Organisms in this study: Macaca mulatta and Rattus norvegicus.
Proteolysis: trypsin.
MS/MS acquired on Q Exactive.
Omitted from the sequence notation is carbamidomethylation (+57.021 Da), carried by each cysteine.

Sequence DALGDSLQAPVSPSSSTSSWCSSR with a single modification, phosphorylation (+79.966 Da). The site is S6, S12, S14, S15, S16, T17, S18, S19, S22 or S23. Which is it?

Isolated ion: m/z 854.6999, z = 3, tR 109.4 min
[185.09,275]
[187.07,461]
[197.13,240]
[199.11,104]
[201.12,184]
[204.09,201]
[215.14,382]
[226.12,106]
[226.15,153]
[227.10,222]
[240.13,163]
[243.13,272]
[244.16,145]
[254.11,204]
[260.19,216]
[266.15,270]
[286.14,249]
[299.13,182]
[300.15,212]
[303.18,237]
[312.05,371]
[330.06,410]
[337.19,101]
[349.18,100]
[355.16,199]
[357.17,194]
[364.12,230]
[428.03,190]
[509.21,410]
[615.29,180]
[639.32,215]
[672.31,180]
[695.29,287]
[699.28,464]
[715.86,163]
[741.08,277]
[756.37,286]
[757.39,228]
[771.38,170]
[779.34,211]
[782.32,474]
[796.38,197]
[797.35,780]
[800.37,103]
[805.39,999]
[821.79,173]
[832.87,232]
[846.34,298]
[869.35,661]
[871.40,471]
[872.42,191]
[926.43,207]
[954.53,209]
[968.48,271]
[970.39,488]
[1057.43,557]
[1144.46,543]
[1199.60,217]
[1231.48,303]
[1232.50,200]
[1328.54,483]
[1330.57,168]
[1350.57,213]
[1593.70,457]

The signal assigned to y11+ at 1231.48 and y12+ at 1328.54 is compatible with S12 and not with S14. The assignment to S12 agrees with y10+ at 1144.46, y11+ at 1231.48 and y12+ at 1328.54, while the assignment to S15 does not. The fragment evidence, y9+ at 1057.43, y10+ at 1144.46 and y12+ at 1328.54, agrees with S12 but not with S16. S12 is the modified position, so the peptide reads DALGDSLQAPVS[+79.9663]PSSSTSSWCSSR.

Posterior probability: 0.99
Peaks accounted for:
PS internal: 185.09
b2+: 187.07
PV internal: 197.13
SL internal: 201.12
LGD internal: 286.14
b3+: 300.15
y3+: 349.18
b4+: 357.17
PVS[+79.9663] internal: 364.12
y4+: 509.21
b7+: 672.31
y5+: 695.29
y13-H3PO4++: 699.28
y6+: 782.32
y15-H3PO4++: 797.35
b8+: 800.37
y16-H3PO4++: 832.87
y15++: 846.34
y7+: 869.35
b9+: 871.40
b10+: 968.48
y8+: 970.39
y9+: 1057.43
y10+: 1144.46
y11+: 1231.48
y12+: 1328.54
y15-H3PO4+: 1593.70